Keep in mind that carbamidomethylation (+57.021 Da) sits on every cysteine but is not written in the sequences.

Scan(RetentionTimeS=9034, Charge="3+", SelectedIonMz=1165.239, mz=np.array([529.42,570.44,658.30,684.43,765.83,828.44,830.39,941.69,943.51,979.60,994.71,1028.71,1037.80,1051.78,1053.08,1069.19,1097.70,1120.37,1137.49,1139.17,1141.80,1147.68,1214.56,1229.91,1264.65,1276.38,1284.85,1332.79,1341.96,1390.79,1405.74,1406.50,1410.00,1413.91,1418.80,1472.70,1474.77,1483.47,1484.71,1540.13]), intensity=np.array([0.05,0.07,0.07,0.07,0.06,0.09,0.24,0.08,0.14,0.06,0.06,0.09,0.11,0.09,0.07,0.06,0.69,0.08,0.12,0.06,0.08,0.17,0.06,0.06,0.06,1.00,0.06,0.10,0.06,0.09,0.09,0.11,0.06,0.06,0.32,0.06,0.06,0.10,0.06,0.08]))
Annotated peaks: {"b4": 529.42, "y5": 570.44, "b5": 658.30, "y6": 684.43, "b7": 830.39, "b8": 943.51, "y20++": 1097.70, "y23++": 1276.38, "y24++": 1332.79, "b25++": 1405.74, "y26++": 1418.80, "y27++": 1483.47, "y28++": 1540.13}
Ranking:
* [Delta:H(2)C(2)]-IFELEGDLPLFPGHGPYTTVDDEQLNPFLHG, 40%
* another sequence or form, 60%
Observed mass: 3492.695 Da

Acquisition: Species of origin: Staphylococcus aureus subsp. aureus str. Newman. The study examines how a T-box riboswitch and RNase III/RNase J-mediated RNA decay control the methionine biosynthesis operon metICFE-mdh in Staphylococcus aureus. For proteomics, bacteria grown in chemically defined medium without methionine were given methionine and sampled over time, both for label-free protein quantification and for protein half-life determination by a SILAC-style heavy/light arginine and lysine medium switch. Protein digestion was performed with trypsin. Fragmentation = CID. Fragments were measured at unit resolution, so match them within 0.5 m/z.